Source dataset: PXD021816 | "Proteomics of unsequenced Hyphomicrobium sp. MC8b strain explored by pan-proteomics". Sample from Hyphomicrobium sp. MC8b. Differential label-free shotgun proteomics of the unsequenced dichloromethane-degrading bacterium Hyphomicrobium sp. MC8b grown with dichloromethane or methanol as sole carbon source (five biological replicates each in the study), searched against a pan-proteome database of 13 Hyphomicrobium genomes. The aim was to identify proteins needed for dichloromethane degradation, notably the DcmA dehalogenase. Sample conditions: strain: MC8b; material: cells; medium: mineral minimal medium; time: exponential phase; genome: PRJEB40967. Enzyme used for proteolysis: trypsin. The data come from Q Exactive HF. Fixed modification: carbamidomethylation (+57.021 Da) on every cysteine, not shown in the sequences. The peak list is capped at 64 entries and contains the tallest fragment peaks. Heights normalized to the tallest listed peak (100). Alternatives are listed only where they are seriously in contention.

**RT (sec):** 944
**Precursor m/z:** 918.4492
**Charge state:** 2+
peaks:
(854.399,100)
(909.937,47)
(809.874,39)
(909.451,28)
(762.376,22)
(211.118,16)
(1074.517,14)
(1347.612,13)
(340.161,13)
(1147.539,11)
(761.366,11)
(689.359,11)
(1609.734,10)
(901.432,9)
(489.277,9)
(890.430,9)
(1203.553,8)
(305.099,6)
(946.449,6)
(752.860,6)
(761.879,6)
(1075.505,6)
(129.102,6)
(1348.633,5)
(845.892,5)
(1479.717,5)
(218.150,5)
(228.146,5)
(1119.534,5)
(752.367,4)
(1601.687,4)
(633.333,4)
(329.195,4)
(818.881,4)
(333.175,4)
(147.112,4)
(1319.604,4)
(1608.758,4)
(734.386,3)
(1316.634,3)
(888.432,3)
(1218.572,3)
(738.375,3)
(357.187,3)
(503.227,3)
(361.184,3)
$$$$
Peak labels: 147.112 -> y1, 218.150 -> y2, 333.175 -> y3, 489.277 -> y4, 689.359 -> y6, 946.449 -> y8, 1074.517 -> y9, 1203.553 -> y10, 1316.634 -> y11, 1479.717 -> y12, 1608.758 -> y13, 228.146 -> b2, 357.187 -> b3, 633.333 -> b5, 762.376 -> b6, 890.430 -> b7, 1147.539 -> b9, 1218.572 -> b10, 1347.612 -> b11, 752.367 -> b12^2, 809.874 -> b13^2, 129.102 -> y1-18, 211.118 -> b2-17, 340.161 -> b3-17, 503.227 -> b4-17, 329.195 -> a3, 734.386 -> a6, 1119.534 -> a9, 909.451 -> parent-18^2, 909.937 -> parent-17^2
Rank 1: AREYLEQQEAERDAK
Confidence: very high
Other candidates: none found
Calculated monoisotopic mass: 1834.8810 Da
Precursor error: +1.6 ppm
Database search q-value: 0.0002
Protein: Transcription termination/antitermination protein NusA (nusA, N0BCN7)
Protein positions: 417-431
Precursor neutral mass: 1834.884 Da
Order not shown by the fragments: A1-R2, Q8-E9